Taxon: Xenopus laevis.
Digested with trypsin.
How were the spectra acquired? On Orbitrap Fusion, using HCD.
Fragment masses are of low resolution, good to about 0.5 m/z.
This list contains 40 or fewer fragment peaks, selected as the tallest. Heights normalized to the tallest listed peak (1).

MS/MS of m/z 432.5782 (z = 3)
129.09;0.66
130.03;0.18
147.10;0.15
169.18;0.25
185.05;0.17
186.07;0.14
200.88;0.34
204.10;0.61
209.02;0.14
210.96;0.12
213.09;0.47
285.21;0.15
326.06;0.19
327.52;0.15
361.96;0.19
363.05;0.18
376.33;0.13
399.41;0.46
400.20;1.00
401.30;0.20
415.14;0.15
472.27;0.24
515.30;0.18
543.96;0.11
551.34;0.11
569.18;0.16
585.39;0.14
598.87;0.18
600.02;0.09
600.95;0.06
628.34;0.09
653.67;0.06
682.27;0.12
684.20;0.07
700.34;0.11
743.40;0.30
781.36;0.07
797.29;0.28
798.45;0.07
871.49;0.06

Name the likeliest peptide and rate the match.
VPDLKDLDPVGK
Assignment confidence: near certain

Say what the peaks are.
129.09 y1-H2O, 147.10 y1, 169.18 a2, 200.88 y4^2+, 204.10 y2, 213.09 b4^2+, 285.21 y3-H2O, 400.20 y4, 401.30 y4 M+1, 515.30 y5, 598.87 y11^2+, 628.34 y6, 743.40 y7, 781.36 b7, 871.49 y8

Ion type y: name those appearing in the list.
y1, y2, y4, y5, y6, y7, y8 and y11.

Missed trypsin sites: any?
1 altogether: after K5.

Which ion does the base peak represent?
m/z 400.20: y4, the last 4 residues (PVGK), charge 1+.

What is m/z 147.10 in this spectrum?
For m/z 147.10, the assignment is y1: the last residue (K), charge 1+.